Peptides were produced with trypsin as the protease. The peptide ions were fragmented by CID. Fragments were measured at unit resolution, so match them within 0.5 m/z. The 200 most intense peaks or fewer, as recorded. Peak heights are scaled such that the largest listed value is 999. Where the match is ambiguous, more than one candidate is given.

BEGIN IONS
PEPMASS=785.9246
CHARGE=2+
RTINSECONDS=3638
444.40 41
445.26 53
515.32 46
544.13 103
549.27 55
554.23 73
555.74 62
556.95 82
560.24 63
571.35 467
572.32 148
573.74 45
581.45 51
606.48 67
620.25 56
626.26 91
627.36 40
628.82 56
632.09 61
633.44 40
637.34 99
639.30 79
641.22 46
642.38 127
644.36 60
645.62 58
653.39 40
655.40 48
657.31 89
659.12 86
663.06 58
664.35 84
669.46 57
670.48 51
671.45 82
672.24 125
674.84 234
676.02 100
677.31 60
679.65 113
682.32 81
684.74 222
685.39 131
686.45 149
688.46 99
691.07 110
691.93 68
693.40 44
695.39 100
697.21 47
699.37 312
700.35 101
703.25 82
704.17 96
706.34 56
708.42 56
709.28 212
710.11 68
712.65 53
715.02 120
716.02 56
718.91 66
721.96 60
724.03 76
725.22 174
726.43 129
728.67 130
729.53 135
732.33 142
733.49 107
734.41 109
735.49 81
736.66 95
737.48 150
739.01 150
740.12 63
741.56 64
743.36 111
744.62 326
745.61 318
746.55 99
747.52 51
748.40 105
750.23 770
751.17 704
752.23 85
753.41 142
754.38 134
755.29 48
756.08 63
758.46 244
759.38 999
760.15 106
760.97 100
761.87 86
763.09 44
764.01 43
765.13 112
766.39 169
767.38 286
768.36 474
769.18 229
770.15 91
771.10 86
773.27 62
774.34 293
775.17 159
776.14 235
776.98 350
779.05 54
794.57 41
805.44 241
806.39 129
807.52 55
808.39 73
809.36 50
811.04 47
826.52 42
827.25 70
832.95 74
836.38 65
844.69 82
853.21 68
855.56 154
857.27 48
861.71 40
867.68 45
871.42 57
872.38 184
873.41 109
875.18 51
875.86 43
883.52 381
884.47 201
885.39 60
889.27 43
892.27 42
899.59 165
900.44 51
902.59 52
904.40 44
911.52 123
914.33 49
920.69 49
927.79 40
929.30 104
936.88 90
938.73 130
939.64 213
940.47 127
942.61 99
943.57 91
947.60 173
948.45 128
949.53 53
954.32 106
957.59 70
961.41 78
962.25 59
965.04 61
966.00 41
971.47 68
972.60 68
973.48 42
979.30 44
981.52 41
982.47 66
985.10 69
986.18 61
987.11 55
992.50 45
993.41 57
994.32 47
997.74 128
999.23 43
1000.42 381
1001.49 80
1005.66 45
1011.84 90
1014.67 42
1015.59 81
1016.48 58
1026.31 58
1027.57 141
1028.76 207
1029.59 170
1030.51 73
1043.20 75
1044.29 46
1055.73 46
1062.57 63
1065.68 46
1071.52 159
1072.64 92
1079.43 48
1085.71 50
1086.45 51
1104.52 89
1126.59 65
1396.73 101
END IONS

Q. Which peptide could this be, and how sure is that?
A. SDELVQISGAPSLVR
How sure: 99%
Alternative assignments: none

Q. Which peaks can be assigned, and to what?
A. y5 571.35 | y6 642.38 | y7 699.37 | y9 899.59 | y10 1027.57 | y11 1126.59 | b4 445.26 | b5 544.13 | b6 672.24 | b8 872.38 | b9 929.30 | b10 1000.42 | b14 1396.73 | b7-H2O 767.38 | b10-H2O 982.47 | b7-NH3 or y8-H2O 768.36 | p-H2O^2+ 776.98 | y5 isotope 572.32 | y7 isotope 700.35 | b8 isotope 873.41 | y9 isotope 900.44 | b10 isotope 1001.49